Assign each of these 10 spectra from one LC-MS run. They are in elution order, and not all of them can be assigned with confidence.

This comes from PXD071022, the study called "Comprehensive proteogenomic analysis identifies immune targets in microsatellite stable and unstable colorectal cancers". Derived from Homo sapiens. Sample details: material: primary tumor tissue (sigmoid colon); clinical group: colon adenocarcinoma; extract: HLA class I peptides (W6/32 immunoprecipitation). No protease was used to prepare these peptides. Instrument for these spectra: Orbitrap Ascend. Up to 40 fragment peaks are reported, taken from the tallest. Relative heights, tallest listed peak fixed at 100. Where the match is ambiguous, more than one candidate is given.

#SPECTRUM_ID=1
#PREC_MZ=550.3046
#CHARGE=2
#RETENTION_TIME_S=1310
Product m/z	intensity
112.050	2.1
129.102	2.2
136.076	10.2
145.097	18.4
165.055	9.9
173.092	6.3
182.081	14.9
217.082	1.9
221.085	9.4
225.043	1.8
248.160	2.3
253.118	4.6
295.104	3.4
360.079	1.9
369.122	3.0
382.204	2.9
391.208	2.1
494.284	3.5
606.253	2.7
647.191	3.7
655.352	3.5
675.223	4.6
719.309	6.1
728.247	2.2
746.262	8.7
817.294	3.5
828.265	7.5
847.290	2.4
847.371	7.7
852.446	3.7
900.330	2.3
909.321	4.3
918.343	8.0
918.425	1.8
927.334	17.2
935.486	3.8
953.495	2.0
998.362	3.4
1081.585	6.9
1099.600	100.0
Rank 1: SEKLPPEATK [very low, 30%]
Peak labels: 129.102 = y1-H2O, 217.082 = b2, 248.160 = y2, 382.204 = b7-H2O 2+, 391.208 = b7 2+, 852.446 = b8, 935.486 = b9-H2O, 953.495 = b9, 1099.600 = p

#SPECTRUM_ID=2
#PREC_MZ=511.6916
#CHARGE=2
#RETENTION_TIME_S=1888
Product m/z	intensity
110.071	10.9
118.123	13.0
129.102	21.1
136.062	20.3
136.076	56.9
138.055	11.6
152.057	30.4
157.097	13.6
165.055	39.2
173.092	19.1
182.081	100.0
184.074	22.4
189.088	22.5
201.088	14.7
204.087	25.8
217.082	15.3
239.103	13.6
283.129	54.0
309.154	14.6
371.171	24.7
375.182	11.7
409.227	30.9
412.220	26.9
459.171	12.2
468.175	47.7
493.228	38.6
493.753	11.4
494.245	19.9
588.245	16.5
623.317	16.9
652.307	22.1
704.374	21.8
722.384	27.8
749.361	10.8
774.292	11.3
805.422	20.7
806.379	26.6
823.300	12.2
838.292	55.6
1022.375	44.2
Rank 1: not identified

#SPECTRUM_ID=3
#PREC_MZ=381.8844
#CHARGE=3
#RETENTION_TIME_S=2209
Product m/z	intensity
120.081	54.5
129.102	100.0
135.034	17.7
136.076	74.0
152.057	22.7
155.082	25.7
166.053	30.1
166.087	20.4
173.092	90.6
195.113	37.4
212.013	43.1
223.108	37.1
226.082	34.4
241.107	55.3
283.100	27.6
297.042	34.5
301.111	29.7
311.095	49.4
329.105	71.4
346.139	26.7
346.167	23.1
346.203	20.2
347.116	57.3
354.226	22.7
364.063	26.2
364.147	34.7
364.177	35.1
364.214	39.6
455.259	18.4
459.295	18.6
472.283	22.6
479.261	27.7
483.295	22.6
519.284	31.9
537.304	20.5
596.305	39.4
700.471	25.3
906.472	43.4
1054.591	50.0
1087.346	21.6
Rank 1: AENEKLKAQL [medium, 75%]
Peak labels: 173.092 = a2, 459.295 = y4, 472.283 = y8 2+, 700.471 = y6, 1054.591 = y9-H2O

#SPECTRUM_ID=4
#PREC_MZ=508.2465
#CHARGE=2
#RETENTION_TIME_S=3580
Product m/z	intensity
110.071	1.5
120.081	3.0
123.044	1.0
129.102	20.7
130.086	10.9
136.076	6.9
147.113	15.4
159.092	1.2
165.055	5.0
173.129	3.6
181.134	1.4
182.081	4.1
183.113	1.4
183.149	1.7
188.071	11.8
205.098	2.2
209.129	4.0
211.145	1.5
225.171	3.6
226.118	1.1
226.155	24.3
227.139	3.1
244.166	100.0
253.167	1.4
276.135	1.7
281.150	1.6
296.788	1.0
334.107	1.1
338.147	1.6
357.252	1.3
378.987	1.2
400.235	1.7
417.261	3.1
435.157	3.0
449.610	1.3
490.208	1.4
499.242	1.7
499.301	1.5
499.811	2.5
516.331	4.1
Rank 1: not identified

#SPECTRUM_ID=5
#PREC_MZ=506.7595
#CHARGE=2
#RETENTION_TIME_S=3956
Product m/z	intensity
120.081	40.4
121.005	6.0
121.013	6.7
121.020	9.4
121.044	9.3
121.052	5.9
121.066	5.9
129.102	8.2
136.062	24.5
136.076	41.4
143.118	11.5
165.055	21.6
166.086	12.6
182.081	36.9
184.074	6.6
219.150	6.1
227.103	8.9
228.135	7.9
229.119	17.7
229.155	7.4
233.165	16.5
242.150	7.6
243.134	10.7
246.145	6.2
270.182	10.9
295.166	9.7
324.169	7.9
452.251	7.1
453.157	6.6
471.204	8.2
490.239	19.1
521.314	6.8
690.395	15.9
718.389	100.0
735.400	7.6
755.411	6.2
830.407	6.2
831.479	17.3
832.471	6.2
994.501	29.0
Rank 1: QEFGVKSAF [low, 60%]
Peak labels: 120.081 = imm F, 166.086 = y1, 452.251 = y4, 755.411 = y7, 830.407 = b8-NH3

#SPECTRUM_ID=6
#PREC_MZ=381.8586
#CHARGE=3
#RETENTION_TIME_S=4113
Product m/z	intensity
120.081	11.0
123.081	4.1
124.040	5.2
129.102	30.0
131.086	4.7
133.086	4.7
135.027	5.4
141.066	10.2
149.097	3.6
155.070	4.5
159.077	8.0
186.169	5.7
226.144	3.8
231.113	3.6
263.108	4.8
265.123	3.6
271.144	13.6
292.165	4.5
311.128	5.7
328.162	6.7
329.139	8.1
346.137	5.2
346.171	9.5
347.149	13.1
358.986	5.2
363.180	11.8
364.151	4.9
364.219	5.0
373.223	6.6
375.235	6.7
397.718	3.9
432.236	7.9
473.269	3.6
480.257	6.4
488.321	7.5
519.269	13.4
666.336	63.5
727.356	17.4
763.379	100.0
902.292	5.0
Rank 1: unknown

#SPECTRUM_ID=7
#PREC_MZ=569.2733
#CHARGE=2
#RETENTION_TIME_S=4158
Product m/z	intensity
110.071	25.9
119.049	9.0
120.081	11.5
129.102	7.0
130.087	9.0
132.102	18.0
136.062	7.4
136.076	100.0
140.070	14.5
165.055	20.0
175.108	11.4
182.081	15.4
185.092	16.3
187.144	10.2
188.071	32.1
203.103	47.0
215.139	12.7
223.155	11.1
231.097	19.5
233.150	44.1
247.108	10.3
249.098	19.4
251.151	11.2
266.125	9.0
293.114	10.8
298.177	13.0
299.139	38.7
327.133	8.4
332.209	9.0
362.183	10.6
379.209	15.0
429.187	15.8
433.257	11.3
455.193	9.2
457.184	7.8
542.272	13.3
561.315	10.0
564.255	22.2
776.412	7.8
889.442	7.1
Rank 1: unknown

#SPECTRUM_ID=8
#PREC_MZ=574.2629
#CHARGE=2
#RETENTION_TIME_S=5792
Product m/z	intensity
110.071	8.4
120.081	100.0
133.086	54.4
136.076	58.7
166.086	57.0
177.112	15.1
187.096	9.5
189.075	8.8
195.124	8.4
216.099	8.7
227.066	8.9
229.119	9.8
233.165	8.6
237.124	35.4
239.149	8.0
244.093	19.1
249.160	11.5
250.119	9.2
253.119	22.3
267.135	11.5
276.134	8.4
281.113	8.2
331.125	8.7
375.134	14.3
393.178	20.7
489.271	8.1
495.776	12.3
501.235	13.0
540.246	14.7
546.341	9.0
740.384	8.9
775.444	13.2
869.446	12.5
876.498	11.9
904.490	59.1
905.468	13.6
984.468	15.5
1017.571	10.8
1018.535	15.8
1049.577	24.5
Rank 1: unassigned

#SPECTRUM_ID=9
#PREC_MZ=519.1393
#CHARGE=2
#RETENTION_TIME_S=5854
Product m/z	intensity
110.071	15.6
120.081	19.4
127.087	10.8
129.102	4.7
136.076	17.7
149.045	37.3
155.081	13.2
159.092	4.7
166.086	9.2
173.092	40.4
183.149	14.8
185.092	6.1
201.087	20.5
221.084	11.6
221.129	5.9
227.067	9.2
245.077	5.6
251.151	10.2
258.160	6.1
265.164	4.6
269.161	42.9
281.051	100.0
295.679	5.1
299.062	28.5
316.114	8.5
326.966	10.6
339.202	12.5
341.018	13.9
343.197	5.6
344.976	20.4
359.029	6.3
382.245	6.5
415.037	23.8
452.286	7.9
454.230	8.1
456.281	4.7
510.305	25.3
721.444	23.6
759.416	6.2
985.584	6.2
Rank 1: no reliable match

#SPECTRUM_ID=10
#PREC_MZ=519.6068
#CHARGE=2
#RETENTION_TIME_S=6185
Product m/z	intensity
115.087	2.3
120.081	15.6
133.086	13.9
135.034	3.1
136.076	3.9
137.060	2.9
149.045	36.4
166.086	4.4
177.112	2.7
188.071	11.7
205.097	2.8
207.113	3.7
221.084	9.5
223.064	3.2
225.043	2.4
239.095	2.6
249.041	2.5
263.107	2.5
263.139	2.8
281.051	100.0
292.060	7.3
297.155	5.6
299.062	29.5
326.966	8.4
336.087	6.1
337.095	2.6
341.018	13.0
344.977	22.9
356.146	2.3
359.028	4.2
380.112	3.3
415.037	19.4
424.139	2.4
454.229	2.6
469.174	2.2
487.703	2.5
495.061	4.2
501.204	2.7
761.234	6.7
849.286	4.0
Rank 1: none found